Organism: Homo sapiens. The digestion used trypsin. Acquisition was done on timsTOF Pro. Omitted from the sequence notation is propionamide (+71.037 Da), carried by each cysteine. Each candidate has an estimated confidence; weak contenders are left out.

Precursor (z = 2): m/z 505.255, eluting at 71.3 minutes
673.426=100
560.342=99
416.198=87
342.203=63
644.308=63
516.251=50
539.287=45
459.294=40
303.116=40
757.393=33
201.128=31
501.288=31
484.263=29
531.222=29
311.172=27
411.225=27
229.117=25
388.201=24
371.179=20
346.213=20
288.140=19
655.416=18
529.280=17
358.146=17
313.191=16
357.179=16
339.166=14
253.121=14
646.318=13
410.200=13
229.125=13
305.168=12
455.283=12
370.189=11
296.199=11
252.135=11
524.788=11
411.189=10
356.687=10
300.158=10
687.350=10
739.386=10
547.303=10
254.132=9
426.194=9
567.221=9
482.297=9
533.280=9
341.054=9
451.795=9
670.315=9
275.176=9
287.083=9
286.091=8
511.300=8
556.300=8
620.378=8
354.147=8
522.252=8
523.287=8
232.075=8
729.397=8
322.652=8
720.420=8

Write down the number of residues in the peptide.
Peptide length = 8 residues.

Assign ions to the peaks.
  253.12 y2 +AY
  229.12 b2 +DI
  342.20 b3 +I
  516.25 b4 +C
  644.31 b5 +Q
  757.39 b6 +I
  739.39 b6-H2O
  729.40 a6

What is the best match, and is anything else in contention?
DIICQIAY 95%

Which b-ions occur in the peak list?
b2, b3, b4, b5 and b6.

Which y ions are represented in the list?
y2.

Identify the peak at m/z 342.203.
m/z 342.203 is identified as b3, representing the first 3 residues (DII), charge 1+.

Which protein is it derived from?
Large ribosomal subunit protein uL18 (RPL5, P46777), residues 59 to 66.